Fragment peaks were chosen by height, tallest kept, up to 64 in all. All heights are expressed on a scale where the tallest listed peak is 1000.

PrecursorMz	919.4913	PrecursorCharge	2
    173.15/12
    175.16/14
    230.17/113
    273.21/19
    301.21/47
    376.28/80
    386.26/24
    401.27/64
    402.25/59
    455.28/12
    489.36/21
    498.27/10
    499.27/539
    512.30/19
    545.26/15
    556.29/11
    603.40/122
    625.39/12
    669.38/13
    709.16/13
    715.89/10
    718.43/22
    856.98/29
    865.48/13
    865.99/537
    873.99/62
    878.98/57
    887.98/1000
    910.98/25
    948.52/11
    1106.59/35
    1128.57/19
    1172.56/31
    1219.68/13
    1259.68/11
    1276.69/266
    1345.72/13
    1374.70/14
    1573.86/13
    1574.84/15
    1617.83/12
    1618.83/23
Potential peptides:
1. (tmt)-AM(ox)NGIGTTEDNLK(tmt): 0.99
Modifications: a TMT 6/10/11-plex tag on the N-terminus, oxidation on M2 and a TMT 6/10/11-plex tag on K13
Formula: C71[13C]8H134N18[15N]2O27S
Share of listed intensity explained: 23%
Cleavages seen: 9 of 12
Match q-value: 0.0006
Protein's organism: Oceanidesulfovibrio marinus
Residues whose order the peaks leave open: M2-N3, G6-T7, T8-E9
Explained peaks:
    173.15/12 [unassigned]
    175.16/14 [unassigned]
    230.17/113 [cleaved tag]
    273.21/19 [a1+]
    301.21/47 [b1+]
    376.28/80 [y1+]
    386.26/24 [unassigned]
    401.27/64 [unassigned]
    402.25/59 [unassigned]
    455.28/12 [unassigned]
    489.36/21 [y2+]
    498.27/10 [unassigned]
    499.27/539 [unassigned]
    512.30/19 [unassigned]
    545.26/15 [b3-NH3+]
    556.29/11 [unassigned]
    603.40/122 [y3+]
    625.39/12 [unassigned]
    669.38/13 [unassigned]
    709.16/13 [unassigned]
    715.89/10 [unassigned]
    718.43/22 [y4+]
    856.98/29 [unassigned]
    865.48/13 [unassigned]
    865.99/537 [unassigned]
    873.99/62 [unassigned]
    878.98/57 [unassigned]
    887.98/1000 [unassigned]
    910.98/25 [parent-NH3++]
    948.52/11 [y6+]
    1106.59/35 [y8+]
    1128.57/19 [unassigned]
    1172.56/31 [unassigned]
    1219.68/13 [y9+]
    1259.68/11 [y10-NH3+]
    1276.69/266 [y10+]
    1345.72/13 [unassigned]
    1374.70/14 [unassigned]
    1573.86/13 [unassigned]
    1574.84/15 [unassigned]
    1617.83/12 [unassigned]
    1618.83/23 [unassigned]

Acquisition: The sample was taken from Oceanidesulfovibrio marinus. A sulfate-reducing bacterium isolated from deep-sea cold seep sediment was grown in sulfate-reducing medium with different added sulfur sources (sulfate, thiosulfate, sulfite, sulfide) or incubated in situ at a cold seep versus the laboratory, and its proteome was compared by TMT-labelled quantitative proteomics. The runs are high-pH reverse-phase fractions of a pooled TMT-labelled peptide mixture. The sample: run type: fraction series; strain: CS1; material: cells. Proteolysis was carried out with trypsin. The peptide ions were fragmented by HCD; the mass spectrometer was Q Exactive Plus.